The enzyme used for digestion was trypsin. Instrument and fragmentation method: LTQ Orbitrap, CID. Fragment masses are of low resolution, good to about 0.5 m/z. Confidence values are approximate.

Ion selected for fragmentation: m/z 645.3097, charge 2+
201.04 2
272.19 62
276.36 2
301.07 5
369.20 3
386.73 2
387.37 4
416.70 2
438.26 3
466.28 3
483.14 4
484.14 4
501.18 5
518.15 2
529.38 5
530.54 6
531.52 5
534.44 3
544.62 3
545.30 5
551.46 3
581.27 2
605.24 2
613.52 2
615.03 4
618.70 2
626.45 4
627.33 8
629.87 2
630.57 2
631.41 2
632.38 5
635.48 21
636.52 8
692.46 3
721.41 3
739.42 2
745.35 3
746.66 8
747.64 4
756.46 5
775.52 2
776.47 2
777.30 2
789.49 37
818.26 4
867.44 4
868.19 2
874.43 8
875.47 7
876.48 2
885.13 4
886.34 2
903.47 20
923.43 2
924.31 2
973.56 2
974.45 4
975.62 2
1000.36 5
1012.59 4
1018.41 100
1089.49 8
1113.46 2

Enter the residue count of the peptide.
12 residues in total.

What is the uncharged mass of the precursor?
1288.605 Da = 2 × (m/z − 1.00728).

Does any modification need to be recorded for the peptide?
None to report.

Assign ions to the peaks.
* 272.19 = y(2) +PR
* 534.44 = y(4) +FD
* 605.24 = y(5) +A
* 692.46 = y(6) +S
* 789.49 = y(7) +P
* 1089.49 = y(10) +GEN
* 201.04 = b(2) +SL
* 501.18 = b(5) +GEN
* 756.46 = b(8) +PSA
* 1018.41 = b(10) +FD
* 483.14 = b(5)-18
* 484.14 = b(5)-17
* 581.27 = b(6)-17
* 739.42 = b(8)-17
* 903.47 = y(8) or b(9)

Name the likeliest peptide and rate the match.
SLGENPSAFDPR (99%)